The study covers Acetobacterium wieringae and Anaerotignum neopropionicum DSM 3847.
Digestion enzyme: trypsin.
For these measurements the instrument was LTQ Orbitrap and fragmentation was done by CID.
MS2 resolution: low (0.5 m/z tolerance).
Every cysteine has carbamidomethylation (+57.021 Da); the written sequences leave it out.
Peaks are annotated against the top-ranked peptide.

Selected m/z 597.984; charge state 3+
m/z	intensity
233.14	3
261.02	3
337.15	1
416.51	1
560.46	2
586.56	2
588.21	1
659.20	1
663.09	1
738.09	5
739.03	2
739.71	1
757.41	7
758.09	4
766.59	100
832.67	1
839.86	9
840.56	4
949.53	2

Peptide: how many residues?
Peptide length = 17 residues.

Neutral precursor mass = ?
A neutral mass of 1790.930 Da follows from (m/z − 1.00728) × 3.

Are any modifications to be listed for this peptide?
No, none to report.

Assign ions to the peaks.
y6 at 588.21; y14++ at 738.09; y16++ at 839.86; y16+++ at 560.46; a2 at 233.14; y15++ or b14++ at 766.59

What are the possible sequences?
LFGGTNNQKPFEVVGGK
Probability correct: 99%
Not ruled out: nothing close

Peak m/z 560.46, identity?
The identity of the m/z 560.46 peak is y16+++: the last 16 residues (FGGTNNQKPFEVVGGK), charge 3+.

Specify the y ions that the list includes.
y6, y14 and y16.

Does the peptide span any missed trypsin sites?
No, none.

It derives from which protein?
Flagellin N-terminal domain-containing protein (FXB42_08720, A0A5D0WQ52, Acetobacterium wieringae), residues 134 to 150 (other genes whose proteins hold it: 1).